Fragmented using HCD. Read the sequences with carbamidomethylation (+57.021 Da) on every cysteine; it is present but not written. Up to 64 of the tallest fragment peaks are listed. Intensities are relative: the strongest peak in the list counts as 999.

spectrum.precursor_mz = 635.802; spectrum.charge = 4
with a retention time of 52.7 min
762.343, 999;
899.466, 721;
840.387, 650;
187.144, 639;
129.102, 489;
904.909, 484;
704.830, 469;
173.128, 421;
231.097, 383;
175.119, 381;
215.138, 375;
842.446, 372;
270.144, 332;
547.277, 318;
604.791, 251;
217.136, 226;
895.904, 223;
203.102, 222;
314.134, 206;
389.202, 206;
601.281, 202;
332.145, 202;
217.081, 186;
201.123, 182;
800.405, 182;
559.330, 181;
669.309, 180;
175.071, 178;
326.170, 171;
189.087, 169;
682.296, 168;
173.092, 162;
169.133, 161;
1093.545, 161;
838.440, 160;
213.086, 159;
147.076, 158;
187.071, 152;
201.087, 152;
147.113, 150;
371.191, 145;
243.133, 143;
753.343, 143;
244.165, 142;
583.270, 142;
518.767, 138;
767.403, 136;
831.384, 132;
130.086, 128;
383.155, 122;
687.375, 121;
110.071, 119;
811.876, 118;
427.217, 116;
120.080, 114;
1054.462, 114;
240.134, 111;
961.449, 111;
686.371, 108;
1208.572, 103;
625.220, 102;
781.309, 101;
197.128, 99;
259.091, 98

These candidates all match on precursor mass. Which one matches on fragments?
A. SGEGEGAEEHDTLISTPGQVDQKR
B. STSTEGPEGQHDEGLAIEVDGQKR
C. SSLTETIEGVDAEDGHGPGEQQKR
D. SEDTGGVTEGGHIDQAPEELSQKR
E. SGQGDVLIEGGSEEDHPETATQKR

The answer is C.

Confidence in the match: 0.99
Matched peaks: 110.071: immonium H; 147.076: a2; 173.092: int AE-CO; 173.128: int SL-CO; 175.071: b2; 175.119: y1; 187.071: int EG; 187.144: int LT-CO; 197.128: int LT-H2O; 201.087: int AE; 201.123: int SL; 203.102: int TE-CO; 213.086: int TE-H2O; 215.138: int LT; 231.097: int TE; 243.133: int IE; 270.144: b3-H2O; 314.134: int TET-H2O; 332.145: int TET; 371.191: b4-H2O; 389.202: b4; 518.767: y9++; 547.277: y10++; 559.330: y4; 601.281: b6-H2O; 604.791: y11++; 669.309: y12++; 704.830: y13++; 753.343: y14-H2O++; 762.343: y14++; 811.876: y15++; 831.384: y16-H2O++; 840.387: y16++; 842.446: y7; 895.904: y17-H2O++; 899.466: y8; 904.909: y17++; 961.449: y18++; 1093.545: y10; 1208.572: y11